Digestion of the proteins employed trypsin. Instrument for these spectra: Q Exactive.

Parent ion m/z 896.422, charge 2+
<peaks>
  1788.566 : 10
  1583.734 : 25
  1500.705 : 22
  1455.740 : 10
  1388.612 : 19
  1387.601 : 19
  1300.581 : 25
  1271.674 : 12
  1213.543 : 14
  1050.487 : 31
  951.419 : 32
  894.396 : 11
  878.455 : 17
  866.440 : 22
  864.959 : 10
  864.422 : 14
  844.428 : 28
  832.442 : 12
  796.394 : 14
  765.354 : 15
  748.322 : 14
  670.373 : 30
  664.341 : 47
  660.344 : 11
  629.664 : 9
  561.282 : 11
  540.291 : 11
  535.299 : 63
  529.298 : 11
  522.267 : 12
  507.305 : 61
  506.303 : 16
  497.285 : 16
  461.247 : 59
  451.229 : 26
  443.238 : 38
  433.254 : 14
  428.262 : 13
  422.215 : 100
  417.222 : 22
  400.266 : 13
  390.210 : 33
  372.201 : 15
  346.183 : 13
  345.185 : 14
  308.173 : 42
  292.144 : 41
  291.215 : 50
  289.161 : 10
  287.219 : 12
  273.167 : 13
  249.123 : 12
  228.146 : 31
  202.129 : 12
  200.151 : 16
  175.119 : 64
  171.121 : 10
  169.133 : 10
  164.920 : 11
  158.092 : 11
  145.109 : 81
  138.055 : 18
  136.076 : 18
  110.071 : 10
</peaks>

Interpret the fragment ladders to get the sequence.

Precursor at m/z 896.422 and 2+, hence neutral mass 1790.829 Da.

y ladder, starting at 19.018 for water plus a proton, read from the C-terminus:
y1 175.119: +156.101 = R
y3 451.229: +276.110 = a gap that fits E + F (order open)
y ion 765.354: +314.125 = a gap that fits Q + W (order open)
y ion 894.396: +129.042 = E
y ion 951.419: +57.023 = G
y ion 1050.487: +99.068 = V
y ion 1213.543: +163.056 = Y
y ion 1300.581: +87.038 = S
y ion 1387.601: +87.020 = S
y ion 1500.705: +113.104 = L/I
Beyond the last y ion, up to the whole peptide (MH+): 291.13 = M(+15.99) with the terminal +144.10

These singly charged ions give only part of the sequence: (itraq4)-M(ox)LSSYVGE[gap 314.125][gap 276.110]R. Any L could be I.

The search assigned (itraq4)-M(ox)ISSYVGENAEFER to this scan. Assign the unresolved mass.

314.125 = NAE (calculated 314.123)
276.110 = FE (calculated 276.111)
The whole peptide comes to 1790.827 Da, against 1790.829 measured.

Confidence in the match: high
Marked peaks:
175.119: y(1)
451.229: y(3)
765.354: y(6)
894.396: y(7)
951.419: y(8)
1050.487: y(9)
1213.543: y(10)
1300.581: y(11)
1387.601: y(12)
1500.705: y(13)
292.144: b(1)
158.092: y(1)-17
748.322: y(6)-17
428.262: b(3)-64
561.282: b(4)-18
864.422: p-64^2
136.076: imm(Y)
145.109: cleaved tag
1388.612: y(12)+i